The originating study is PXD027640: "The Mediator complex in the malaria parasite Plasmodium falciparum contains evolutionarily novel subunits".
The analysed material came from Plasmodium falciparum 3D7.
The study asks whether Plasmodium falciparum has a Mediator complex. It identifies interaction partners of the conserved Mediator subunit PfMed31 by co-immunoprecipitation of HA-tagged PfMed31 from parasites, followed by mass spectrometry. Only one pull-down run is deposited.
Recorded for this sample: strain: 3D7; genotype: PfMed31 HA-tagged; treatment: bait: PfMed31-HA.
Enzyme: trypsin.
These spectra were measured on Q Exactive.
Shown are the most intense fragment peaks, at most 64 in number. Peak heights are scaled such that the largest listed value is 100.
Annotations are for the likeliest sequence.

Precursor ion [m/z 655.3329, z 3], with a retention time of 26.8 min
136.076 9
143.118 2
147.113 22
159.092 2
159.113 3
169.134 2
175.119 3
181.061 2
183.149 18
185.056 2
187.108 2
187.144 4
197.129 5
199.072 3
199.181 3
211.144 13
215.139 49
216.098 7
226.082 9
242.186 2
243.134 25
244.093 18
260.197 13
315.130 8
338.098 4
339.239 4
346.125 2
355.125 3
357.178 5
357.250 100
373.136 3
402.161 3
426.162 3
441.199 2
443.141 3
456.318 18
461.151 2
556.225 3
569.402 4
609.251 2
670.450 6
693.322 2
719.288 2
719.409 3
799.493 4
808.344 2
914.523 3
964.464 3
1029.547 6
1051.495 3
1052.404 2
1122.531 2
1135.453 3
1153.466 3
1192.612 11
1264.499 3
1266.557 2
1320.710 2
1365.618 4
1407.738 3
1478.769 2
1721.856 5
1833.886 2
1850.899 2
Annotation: [(147.113, "y1"), (260.197, "y2"), (357.250, "y3"), (456.318, "y4"), (569.402, "y5"), (670.450, "y6"), (799.493, "y7"), (914.523, "y8"), (1029.547, "y9"), (1192.612, "y10"), (1320.710, "y11"), (1407.738, "y12"), (1478.769, "y13"), (1721.856, "y15"), (1850.899, "y16"), (243.134, "b2"), (357.178, "b3"), (242.186, "y2-H2O"), (339.239, "y3-H2O"), (1833.886, "y16-NH3"), (215.139, "a2"), (169.134, "int. VP-CO"), (183.149, "int. PL-CO"), (197.129, "int. VP"), (211.144, "int. PL"), (216.098, "int. EN-CO"), (226.082, "int. EN-H2O"), (244.093, "int. EN"), (315.130, "int. NEA"), (346.125, "int. DET"), (355.125, "int. ENE-H2O"), (373.136, "int. ENE"), (402.161, "int. NEAS"), (461.151, "int. DDET"), (136.076, "immonium Y")]
ID: IENEASKYDDETIVPLK (secure, 99%)
PTMs: none; Share of listed intensity explained: 84%; Bonds covered: 16 of 16; Protein match: Nuclear segregation protein (PF3D7_0617200, C6KT13); Position in protein: 157-173; Species: Plasmodium falciparum; Measured neutral mass: 1962.977 Da; Stretches of unproven order: none